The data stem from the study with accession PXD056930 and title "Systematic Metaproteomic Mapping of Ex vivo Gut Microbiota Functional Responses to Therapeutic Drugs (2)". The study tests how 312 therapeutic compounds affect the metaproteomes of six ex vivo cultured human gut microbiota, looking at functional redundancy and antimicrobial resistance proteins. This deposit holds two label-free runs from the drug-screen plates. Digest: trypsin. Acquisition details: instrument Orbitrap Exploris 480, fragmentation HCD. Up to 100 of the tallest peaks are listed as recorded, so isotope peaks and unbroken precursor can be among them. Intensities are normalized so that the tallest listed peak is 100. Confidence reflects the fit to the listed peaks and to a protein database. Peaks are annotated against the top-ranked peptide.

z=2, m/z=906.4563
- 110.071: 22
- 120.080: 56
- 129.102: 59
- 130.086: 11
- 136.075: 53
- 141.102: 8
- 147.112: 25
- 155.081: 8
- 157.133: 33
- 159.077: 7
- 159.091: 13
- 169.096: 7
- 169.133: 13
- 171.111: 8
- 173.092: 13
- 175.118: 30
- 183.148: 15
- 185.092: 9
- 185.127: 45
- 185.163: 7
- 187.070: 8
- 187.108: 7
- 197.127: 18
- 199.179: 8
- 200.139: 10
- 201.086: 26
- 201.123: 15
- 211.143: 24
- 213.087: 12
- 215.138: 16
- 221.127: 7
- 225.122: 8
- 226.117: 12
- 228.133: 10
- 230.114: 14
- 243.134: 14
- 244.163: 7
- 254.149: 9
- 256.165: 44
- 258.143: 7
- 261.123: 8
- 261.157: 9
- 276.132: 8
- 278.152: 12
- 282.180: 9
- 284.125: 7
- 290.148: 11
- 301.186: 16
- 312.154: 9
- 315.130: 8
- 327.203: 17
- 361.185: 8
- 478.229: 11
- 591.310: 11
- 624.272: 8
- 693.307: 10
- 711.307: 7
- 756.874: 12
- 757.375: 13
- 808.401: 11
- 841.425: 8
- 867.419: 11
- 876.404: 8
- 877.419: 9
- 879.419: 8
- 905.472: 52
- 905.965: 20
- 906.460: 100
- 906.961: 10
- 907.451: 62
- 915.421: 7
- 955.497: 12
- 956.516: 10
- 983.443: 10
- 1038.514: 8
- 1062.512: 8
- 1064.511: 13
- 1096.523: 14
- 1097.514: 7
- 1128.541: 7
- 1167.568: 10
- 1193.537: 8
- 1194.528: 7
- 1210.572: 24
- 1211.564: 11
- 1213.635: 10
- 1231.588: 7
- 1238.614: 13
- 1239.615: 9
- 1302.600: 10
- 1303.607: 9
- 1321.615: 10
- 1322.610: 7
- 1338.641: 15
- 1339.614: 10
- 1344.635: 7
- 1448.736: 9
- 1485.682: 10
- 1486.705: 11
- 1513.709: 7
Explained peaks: 129.10 = y1-18 | 120.08 = imm F | 185.13 = b2 | 256.17 = b3 | 157.13 = a2 | 147.11 = y1 | 1210.57 = y10 | 327.20 = b4 | 1338.64 = y11 | 1096.52 = y9 | 278.15 = y2 | 478.23 = y4 | 290.15 = AAF internal | 867.42 = y7 | 130.09 = y1-17 | 591.31 = y5 | 1485.68 = y12 | 1321.62 = y11-17 | 1193.54 = y10-17 | 261.12 = y2-17 | 1322.61 = y11-17 iso1
Candidate peptides:
1. AIAAFQNTQFELAEMK (0.99)
Modified residues: none; Monoisotopic mass: 1810.8924 Da; Backbone bonds with an ion: 11 of 15; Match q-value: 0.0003; Observed mass: 1810.898 Da; Stretches of unproven order: A1-I2, T8-Q9, F10-E11, A13-E14